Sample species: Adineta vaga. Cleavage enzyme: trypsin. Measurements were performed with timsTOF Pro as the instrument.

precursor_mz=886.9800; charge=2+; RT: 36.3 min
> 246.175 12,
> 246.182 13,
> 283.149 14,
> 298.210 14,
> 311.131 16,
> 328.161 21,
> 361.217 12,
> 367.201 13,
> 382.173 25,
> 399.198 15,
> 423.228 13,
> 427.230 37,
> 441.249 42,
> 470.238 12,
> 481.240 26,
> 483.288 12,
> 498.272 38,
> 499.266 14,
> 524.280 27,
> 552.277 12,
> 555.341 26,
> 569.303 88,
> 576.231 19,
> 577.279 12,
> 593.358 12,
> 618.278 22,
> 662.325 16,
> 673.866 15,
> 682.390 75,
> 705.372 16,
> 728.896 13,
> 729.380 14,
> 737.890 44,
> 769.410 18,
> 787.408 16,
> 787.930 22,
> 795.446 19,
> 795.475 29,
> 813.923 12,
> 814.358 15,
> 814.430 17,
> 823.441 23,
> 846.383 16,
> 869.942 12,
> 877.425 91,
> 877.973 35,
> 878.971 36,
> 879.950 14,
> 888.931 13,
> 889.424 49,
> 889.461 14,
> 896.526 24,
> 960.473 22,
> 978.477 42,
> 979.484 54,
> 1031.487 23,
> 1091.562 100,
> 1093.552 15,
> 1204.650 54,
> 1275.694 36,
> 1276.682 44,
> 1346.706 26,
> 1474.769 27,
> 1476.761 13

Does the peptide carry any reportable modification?
None to report.

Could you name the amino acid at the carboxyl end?
K, that is, lysine.

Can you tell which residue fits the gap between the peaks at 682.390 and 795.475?
Gap of 113.085 observed, consistent with residue mass 113.084 for leucine or isoleucine (L/I).

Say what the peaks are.
1091.562 y10; 877.425 y8; 569.303 b7; 682.390 b8; 1204.650 y11; 737.890 y14(2+); 978.477 y9; 498.272 b6; 427.230 b5; 1275.694 y12; 877.973 p-18(2+); 795.475 b9; 1474.769 y14; 481.240 b6-17; 1346.706 y13; 896.526 b10; 960.473 y9-18; 814.430 y16-17(2+); 705.372 y6; 673.866 y13(2+); 729.380 y14-17(2+); 246.182 y2; 728.896 y14-18(2+); 552.277 b7-17; 813.923 b17(2+); 577.279 y5

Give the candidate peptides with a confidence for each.
GAAVQAAILTGDKSEDVK
Certainty: 0.99